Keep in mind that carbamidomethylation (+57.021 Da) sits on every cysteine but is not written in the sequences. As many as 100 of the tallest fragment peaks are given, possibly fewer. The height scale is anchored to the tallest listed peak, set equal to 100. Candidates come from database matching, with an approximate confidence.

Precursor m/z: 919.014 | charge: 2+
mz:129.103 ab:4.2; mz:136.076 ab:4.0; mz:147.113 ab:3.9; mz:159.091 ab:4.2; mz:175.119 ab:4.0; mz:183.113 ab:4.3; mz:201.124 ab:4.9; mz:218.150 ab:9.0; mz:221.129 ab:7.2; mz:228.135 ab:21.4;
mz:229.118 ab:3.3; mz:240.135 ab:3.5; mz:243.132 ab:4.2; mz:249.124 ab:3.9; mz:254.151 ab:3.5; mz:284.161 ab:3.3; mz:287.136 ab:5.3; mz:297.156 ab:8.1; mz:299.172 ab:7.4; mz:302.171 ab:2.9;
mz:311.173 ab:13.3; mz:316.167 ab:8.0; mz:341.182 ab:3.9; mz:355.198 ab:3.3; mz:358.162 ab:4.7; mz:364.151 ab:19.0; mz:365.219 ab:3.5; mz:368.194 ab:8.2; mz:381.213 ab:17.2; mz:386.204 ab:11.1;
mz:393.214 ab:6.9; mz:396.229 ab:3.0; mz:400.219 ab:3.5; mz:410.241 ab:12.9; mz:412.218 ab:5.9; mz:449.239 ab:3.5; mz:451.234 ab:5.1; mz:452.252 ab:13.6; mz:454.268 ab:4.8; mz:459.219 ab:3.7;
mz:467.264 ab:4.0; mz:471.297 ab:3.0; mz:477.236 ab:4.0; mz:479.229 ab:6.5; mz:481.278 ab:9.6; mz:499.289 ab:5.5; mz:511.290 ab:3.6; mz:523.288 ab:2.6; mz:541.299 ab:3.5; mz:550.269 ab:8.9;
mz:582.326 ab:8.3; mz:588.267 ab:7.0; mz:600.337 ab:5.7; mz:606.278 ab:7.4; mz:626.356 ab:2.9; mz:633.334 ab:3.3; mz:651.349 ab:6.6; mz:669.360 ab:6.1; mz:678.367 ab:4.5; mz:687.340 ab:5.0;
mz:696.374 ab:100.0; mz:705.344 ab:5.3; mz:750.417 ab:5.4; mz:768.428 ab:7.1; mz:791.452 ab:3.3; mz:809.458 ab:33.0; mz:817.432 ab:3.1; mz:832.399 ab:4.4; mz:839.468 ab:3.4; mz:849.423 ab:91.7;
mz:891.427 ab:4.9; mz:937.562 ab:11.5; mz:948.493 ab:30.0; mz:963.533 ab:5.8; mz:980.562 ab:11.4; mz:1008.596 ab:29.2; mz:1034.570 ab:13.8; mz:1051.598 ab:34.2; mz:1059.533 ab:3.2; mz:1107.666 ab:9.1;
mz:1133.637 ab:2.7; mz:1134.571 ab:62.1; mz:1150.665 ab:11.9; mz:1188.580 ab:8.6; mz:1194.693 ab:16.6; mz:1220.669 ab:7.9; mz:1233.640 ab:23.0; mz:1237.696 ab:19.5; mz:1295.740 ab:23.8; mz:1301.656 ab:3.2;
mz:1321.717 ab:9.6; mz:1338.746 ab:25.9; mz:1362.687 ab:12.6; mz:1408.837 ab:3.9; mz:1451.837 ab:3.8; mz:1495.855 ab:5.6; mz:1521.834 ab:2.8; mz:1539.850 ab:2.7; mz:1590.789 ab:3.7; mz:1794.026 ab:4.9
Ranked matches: {"GAVASLTSVAK(carb)LPFAYAK": "strong, 90%"}
Modifications: carbamylation on K11
Elemental formula: C85H137N21O24
Calculated monoisotopic mass: 1836.0145 Da
Bonds covered: 14 of 17
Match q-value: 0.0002
Marked peaks: 129.103 y1-H2O | 136.076 imm(Y) | 147.113 y1 | 201.124 y2-NH3 | 218.150 y2 | 228.135 b3 | 284.161 internal SLT-H2O | 299.172 b4 | 302.171 internal SLT | 316.167 internal PFA | 368.194 b5-H2O | 381.213 y3 | 386.204 b5 | 452.252 y4 | 471.297 a6 | 479.229 internal PFAY | 481.278 b6-H2O | 499.289 b6 | 550.269 internal PFAYA | 582.326 b7-H2O | 600.337 b7 | 669.360 b8-H2O | 696.374 y6 | 768.428 b9-H2O | 809.458 y7 | 839.468 b10-H2O | 963.533 y8-NH3 | 980.562 y8 | 1034.570 y9-NH3 | 1051.598 y9 | 1133.637 y10-NH3 | 1150.665 y10 | 1237.696 y11 | 1321.717 y12-NH3 | 1338.746 y12 | 1451.837 y13 | 1521.834 y14-NH3

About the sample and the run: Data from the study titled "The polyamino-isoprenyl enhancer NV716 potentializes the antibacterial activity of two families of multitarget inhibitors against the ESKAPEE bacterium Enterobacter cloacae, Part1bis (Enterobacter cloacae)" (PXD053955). Biological source: Enterobacter cloacae. Sample conditions: strain: ATCC 23355; material: cell lysate; extract: streptavidin enrichment of click-labelled proteins. Protease: trypsin. The peptides were measured on Q Exactive Plus. The software merged each recognised isotope cluster into one peak at charge 1.